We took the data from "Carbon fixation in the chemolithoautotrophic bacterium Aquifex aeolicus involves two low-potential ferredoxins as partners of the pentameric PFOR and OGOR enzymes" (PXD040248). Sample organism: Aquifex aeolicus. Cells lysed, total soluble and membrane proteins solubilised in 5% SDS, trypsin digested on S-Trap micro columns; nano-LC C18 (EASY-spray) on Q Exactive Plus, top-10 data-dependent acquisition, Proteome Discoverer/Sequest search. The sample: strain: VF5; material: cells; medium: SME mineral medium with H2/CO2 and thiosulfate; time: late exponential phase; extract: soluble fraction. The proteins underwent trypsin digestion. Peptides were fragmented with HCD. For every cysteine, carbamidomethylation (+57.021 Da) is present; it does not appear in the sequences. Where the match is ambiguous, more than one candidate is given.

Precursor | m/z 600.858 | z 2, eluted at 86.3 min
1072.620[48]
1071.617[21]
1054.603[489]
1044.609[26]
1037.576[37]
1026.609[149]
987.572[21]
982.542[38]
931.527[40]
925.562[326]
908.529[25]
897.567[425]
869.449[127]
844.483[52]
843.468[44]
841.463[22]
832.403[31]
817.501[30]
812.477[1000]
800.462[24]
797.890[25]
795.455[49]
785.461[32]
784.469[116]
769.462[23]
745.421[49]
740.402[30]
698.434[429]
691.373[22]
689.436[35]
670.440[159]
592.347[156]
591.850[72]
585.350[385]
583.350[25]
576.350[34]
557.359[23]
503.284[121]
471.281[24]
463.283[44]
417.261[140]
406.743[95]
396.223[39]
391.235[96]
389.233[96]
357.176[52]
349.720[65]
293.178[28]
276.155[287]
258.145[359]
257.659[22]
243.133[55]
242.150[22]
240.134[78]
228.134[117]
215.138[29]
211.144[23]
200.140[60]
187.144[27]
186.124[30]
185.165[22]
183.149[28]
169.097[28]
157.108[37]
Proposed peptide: RIFPAINIEK
Conf.: 99%
PTMs: none; Elemental formula: C56H93N15O14; Calculated monoisotopic mass: 1199.7026 Da; Matched intensity: 80%; Protein match: Transcription termination factor Rho (rho, O67031); Organism: Aquifex aeolicus; Precursor neutral mass: 1199.701 Da
Annotation:
1072.620[48] none
1071.617[21] none
1054.603[489] b_9
1044.609[26] y_9
1037.576[37] b_9-17
1026.609[149] a_9
987.572[21] none
982.542[38] none
931.527[40] y_8
925.562[326] b_8
908.529[25] b_8-17
897.567[425] a_8
869.449[127] none
844.483[52] none
843.468[44] none
841.463[22] none
832.403[31] none
817.501[30] none
812.477[1000] b_7
800.462[24] none
797.890[25] none
795.455[49] b_7-17
785.461[32] none
784.469[116] none
769.462[23] none
745.421[49] none
740.402[30] none
698.434[429] b_6
691.373[22] none
689.436[35] none
670.440[159] a_6
592.347[156] precursor-17^2+
591.850[72] precursor-18^2+
585.350[385] b_5
583.350[25] none
576.350[34] none
557.359[23] a_5
503.284[121] y_4
471.281[24] none
463.283[44] b_8^2+
417.261[140] b_3
406.743[95] b_7^2+
396.223[39] int. PAIN
391.235[96] none
389.233[96] none
357.176[52] int. NIE
349.720[65] b_6^2+
293.178[28] b_5^2+
276.155[287] y_2
258.145[359] y_2-18
257.659[22] none
243.133[55] int. IE
242.150[22] none
240.134[78] none
228.134[117] int. IN
215.138[29] int. IE-28
211.144[23] none
200.140[60] int. IN-28
187.144[27] none
186.124[30] none
185.165[22] none
183.149[28] none
169.097[28] int. PA
157.108[37] none